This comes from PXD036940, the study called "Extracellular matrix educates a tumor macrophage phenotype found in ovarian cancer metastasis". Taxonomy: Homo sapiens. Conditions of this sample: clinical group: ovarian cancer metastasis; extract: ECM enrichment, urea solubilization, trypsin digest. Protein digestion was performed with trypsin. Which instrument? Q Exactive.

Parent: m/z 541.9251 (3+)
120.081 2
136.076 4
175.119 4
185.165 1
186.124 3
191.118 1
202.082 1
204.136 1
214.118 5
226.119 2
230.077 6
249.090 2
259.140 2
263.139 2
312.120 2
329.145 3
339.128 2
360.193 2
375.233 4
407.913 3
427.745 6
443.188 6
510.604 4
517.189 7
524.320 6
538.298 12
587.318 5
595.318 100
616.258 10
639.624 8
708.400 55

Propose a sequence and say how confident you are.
{"NDATDVNDALGYVTR": 0.99}

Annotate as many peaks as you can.
595.318 -> y5; 708.400 -> y6; 538.298 -> y4; 616.258 -> b6; 517.189 -> b5; 230.077 -> b2; 214.118 -> VN internal; 136.076 -> imm(Y); 375.233 -> y3; 175.119 -> y1; 186.124 -> VN-CO internal; 329.145 -> DVN internal; 263.139 -> YV internal; 259.140 -> y2-NH3; 202.082 -> a2

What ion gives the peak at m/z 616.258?
m/z 616.258: b6, the first 6 residues (NDATDV), charge 1+.